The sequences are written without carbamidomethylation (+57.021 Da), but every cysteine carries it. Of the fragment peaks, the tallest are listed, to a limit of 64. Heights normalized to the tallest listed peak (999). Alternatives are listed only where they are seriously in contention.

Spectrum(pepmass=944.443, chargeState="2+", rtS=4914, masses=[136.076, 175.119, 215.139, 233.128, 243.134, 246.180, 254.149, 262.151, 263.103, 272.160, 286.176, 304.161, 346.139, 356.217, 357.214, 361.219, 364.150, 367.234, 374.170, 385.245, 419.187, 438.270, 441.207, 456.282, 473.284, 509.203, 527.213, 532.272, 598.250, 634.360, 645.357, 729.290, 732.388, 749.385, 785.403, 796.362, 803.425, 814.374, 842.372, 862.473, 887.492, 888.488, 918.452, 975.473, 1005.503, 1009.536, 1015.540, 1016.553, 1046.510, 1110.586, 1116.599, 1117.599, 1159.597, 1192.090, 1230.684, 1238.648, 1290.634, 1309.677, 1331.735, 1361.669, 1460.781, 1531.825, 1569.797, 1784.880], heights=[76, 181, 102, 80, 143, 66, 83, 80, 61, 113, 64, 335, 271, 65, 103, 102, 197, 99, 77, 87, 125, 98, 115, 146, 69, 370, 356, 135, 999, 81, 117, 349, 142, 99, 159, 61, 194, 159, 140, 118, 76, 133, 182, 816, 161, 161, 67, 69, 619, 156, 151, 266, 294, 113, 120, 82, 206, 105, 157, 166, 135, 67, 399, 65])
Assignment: [+27.9949]-YATYAMLAGDASILDER, 90%
Mods: formylation on the N-terminus; Formula: C82H126N20O29S; Calculated mass: 1886.8720 Da; Species: Synechocystis sp.; Measured neutral mass: 1886.871 Da; Residues whose order the peaks leave open: Y1-A2
Assigned peaks: 175.119 y1+; 304.161 y2+; 419.187 y3+; 532.272 y4+; 645.357 y5+; 732.388 y6+; 803.425 y7+; 918.452 y8+; 975.473 y9+; 1046.510 y10+; 1159.597 y11+; 1290.634 y12+; 1361.669 y13+; 263.103 b2+; 364.150 b3+; 527.213 b4+; 598.250 b5+; 729.290 b6+; 842.372 b7+; 346.139 b3-H2O+; 509.203 b4-H2O+; 814.374 a7+; 254.149 int(ASI-H2O); 272.160 int(ASI); 385.245 int(ASIL); 136.076 Y immonium

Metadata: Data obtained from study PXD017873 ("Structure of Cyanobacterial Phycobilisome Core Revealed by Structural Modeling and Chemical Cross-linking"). The sample was sourced from Synechocystis sp. PCC 6803 substr. GT-S. Sample details: treatment: BS3 chemical cross-linking. The protein sample was treated with trypsin for digestion. The instrument used was Q Exactive HF.